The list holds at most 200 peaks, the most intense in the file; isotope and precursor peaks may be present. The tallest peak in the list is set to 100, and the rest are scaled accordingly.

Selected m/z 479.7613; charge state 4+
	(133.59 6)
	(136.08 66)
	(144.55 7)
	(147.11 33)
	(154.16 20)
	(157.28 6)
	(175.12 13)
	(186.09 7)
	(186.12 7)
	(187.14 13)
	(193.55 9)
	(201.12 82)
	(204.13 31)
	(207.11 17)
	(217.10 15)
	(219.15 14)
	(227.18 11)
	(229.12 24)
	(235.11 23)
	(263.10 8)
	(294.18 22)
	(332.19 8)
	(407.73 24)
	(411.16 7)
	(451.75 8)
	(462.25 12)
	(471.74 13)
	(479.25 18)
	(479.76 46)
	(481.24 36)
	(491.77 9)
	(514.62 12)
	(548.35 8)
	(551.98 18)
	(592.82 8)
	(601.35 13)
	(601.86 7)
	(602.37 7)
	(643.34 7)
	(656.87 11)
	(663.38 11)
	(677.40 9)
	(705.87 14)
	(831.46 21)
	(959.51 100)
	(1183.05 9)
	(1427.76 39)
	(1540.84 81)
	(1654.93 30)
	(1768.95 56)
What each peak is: 147.11 = y1 | 186.12 = y2-H2O | 204.13 = y2 | 235.11 = a2 | 263.10 = b2 | 332.19 = y3 | 479.76 = p(4+) | 551.98 = y15(3+) | 592.82 = y11(2+) | 656.87 = y12(2+) | 705.87 = y13-NH3(2+) | 1427.76 = y13 | 1540.84 = y14 | 1768.95 = y16
Suggested sequence: FDILDKNERPAATLQGK (confidence 0.99)
Monoisotopic mass: 1915.0163 Da
Intensity explained: 36%
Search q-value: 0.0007
Source protein: Scramblase (SAMN05444388_102618, A0A1M5JN72)
Protein positions: 112-128
Protein's organism: Flavobacterium johnsoniae
Residues the ladder does not order: N7-L14

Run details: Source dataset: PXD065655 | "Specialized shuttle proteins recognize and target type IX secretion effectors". Source species: Flavobacterium johnsoniae. Experimental condition: strain: CJ1827 (streptomycin-resistant derivative of ATCC 17061); material: cell lysate; medium: Casitone Yeast Extract (CYE); extract: anti-GFP co-immunoprecipitation after DSSO cross-linking. The peptides result from digestion with trypsin. The spectra were recorded on Q Exactive Plus. Fragment m/z values are singly charged equivalents where a charge could be assigned, and as recorded otherwise.